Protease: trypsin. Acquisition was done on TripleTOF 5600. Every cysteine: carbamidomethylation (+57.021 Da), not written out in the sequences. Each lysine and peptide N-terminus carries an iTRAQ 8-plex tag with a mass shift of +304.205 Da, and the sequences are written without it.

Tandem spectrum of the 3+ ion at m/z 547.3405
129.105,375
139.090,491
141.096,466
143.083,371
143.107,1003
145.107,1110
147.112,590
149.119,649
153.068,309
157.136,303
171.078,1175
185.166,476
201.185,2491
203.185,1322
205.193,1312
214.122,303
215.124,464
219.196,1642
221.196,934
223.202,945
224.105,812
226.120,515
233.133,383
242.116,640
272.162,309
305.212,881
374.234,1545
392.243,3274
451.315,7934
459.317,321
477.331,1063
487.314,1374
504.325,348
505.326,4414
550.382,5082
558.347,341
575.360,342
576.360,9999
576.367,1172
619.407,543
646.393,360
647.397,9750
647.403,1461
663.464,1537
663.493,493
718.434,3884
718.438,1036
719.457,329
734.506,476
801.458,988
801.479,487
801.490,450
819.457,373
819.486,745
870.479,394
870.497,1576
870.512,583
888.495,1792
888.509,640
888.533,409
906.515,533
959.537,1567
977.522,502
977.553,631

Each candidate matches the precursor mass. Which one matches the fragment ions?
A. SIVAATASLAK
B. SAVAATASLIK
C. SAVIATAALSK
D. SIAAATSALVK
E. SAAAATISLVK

D, that is, SIAAATSALVK. b and y ions matched in the spectrum: 3 for A, 3 for B, 2 for C, 12 for D and 5 for E.

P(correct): 99%
Assigned peaks: 305.212 is whole tag | 392.243 is b1 | 451.315 is y1 | 477.331 is a2 | 487.314 is b2-18 | 505.326 is b2 | 550.382 is y2 | 558.347 is b3-18 | 576.367 is b3 | 619.407 is a4 | 647.403 is b4 | 663.464 is y3 | 718.438 is b5 | 734.506 is y4 | 801.479 is b6-18 | 819.486 is b6 | 888.509 is b7-18 | 906.515 is b7 | 959.537 is b8-18 | 977.553 is b8